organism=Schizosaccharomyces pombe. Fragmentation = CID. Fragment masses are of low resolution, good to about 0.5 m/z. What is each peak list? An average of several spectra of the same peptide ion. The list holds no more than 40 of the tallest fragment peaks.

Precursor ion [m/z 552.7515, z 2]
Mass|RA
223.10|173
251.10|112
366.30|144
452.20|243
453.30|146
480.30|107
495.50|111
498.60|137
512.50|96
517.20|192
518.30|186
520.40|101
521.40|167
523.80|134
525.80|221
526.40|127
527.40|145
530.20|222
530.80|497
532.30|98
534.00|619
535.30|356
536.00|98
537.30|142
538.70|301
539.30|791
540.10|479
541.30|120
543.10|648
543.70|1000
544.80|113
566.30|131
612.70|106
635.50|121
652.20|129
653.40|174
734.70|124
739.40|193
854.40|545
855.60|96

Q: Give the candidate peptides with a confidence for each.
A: SYDSLSYNR, very high

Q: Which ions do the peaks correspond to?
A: a_2 223.10 | b_2 251.10 | b_3 366.30 | y_3 452.20 | y_4 539.30 | p-H2O++ 543.70 | b_5 566.30 | y_5 652.20 | b_6 653.40 | y_6 739.40 | y_7 854.40 | y_7 M+1 855.60

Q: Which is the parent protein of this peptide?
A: Pre-mRNA-splicing factor cwf22 (cwf22, Q9P6R9), residues 797 to 805.

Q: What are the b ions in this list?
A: b2, b3, b5 and b6.

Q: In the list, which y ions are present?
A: y3, y4, y5, y6 and y7.

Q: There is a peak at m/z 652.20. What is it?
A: The peak at m/z 652.20 comes from y_5, that is, the last 5 residues (LSYNR), charge 1+.